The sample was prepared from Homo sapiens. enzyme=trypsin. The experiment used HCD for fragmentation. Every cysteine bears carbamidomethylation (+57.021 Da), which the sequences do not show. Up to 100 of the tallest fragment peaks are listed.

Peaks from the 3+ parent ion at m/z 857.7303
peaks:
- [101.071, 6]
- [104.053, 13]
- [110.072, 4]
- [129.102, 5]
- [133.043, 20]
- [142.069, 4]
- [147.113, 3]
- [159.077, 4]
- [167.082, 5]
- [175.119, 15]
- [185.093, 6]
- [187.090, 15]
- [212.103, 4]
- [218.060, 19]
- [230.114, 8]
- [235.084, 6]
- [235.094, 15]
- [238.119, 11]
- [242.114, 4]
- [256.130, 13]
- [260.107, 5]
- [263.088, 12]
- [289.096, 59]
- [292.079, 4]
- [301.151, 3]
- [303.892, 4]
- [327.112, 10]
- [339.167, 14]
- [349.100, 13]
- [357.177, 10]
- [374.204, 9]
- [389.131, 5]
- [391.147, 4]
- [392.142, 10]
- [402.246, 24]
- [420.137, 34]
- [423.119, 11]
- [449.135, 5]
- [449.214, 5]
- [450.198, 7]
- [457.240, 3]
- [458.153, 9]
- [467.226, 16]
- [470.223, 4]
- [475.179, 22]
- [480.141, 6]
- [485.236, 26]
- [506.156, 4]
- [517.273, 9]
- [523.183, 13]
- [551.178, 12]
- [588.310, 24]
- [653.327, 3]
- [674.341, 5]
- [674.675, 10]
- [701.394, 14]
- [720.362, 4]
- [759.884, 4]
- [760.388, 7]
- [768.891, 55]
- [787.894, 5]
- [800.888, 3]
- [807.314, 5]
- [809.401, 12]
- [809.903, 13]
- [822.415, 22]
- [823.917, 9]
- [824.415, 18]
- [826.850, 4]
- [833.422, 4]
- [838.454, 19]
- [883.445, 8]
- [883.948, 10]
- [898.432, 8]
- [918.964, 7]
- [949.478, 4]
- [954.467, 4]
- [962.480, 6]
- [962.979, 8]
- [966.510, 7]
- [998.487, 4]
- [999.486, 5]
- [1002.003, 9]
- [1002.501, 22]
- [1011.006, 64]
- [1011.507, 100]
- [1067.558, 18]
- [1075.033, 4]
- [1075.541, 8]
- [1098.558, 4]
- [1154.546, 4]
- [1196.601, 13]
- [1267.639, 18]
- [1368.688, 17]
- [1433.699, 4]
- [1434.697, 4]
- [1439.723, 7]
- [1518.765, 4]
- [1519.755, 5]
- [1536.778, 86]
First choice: MMCGAPSATQPATAETQHIADQVR
Certainty: 0.99
Could also be: none in contention
Modified residues: only the fixed ones
Chemical formula: C104H171N33O37S3
Mass error: +0.6 ppm
Backbone bonds with an ion: 20 of 23
Protein's organism: Homo sapiens
Neutral mass: 2570.169 Da
Order not fixed by the main ion series: T9-Q10, Q22-V23
Peak identities:
* 101.071 = immonium Q
* 104.053 = immonium M
* 110.072 = immonium H
* 133.043 = immonium C(cam)
* 159.077 = internal SA
* 167.082 = internal PS-H2O
* 175.119 = y1
* 185.093 = internal PS
* 212.103 = internal TQ-H2O
* 218.060 = internal CG
* 230.114 = internal TQ
* 235.094 = a2
* 238.119 = internal APS-H2O
* 256.130 = internal APS
* 263.088 = b2
* 289.096 = internal CGA
* 292.079 = internal MC
* 301.151 = internal ATQ
* 349.100 = internal MCG
* 357.177 = internal PSAT
* 402.246 = y3
* 420.137 = internal MCGA
* 423.119 = b3
* 470.223 = internal PATAE
* 480.141 = b4
* 485.236 = internal PSATQ
* 517.273 = y4
* 523.183 = a5
* 551.178 = b5
* 588.310 = y5
* 701.394 = y6
* 720.362 = y13++
* 759.884 = y14-H2O++
* 760.388 = y14-H2O++ iso1
* 768.891 = y14++
* 823.917 = y15-H2O++
* 824.415 = y15-NH3++
* 838.454 = y7
* 883.445 = y16++
* 883.948 = y16++ iso1
* 918.964 = y17++
* 949.478 = y8-NH3
* 962.480 = y18++
* 962.979 = y18++ iso1
* 966.510 = y8
* 1002.003 = y19-H2O++
* 1002.501 = y19-NH3++
* 1011.006 = y19++
* 1011.507 = y19++ iso1
* 1067.558 = y9
* 1075.033 = y21++
* 1075.541 = y21++ iso1
* 1196.601 = y10
* 1267.639 = y11
* 1368.688 = y12
* 1439.723 = y13
* 1518.765 = y14-H2O
* 1519.755 = y14-NH3
* 1536.778 = y14